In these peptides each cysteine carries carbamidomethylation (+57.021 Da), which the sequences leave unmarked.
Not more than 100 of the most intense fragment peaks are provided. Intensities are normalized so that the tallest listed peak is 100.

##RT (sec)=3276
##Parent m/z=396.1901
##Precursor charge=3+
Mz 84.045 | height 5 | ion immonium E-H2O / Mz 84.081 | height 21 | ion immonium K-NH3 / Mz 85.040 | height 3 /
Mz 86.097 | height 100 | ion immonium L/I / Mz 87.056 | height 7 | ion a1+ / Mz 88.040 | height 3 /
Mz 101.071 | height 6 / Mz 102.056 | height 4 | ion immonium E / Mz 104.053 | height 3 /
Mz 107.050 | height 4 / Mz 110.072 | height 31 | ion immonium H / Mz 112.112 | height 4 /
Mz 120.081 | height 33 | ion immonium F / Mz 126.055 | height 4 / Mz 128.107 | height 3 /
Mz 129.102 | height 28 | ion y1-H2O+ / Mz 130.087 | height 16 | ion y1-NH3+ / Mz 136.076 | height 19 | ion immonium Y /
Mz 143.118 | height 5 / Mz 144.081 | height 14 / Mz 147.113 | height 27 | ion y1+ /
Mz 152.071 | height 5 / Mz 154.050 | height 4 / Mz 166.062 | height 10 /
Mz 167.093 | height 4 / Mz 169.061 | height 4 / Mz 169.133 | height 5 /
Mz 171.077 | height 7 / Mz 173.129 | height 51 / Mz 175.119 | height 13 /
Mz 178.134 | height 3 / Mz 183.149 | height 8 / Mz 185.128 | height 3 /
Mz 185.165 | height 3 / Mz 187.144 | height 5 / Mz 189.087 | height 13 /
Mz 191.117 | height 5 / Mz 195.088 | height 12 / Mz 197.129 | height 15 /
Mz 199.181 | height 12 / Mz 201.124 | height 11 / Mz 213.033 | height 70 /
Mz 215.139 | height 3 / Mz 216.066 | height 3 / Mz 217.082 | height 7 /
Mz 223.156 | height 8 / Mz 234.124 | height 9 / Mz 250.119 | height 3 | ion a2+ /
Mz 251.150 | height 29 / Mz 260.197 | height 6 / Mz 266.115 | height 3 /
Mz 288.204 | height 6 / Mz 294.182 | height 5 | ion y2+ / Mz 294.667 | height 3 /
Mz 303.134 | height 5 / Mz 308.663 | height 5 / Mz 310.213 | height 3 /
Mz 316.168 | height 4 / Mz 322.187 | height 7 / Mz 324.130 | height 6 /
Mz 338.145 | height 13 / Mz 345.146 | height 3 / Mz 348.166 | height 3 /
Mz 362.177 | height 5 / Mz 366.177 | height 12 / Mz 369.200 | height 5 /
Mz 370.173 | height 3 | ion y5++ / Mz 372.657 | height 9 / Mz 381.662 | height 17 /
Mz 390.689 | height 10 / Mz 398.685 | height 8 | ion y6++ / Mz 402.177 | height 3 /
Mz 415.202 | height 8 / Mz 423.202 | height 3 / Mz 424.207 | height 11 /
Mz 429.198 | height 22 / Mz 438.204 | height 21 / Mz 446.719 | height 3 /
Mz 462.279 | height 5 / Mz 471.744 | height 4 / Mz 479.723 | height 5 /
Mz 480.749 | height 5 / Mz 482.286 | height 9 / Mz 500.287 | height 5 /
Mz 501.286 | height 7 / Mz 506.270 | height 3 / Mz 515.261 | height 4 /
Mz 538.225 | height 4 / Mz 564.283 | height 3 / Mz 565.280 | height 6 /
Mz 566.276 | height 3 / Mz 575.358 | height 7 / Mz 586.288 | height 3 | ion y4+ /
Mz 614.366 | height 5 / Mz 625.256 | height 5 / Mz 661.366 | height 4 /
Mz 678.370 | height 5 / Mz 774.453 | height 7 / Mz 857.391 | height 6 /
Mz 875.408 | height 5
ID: NYIGH(+15.99)EYFK
Match probability: 0.60
Not ruled out: none close

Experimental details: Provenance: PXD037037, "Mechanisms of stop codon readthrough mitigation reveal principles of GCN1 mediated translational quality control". Organisms in this study: Caenorhabditis elegans and Homo sapiens. Proteins were proteolysed with trypsin. The instrument was Q Exactive HF, and the fragmentation method was HCD.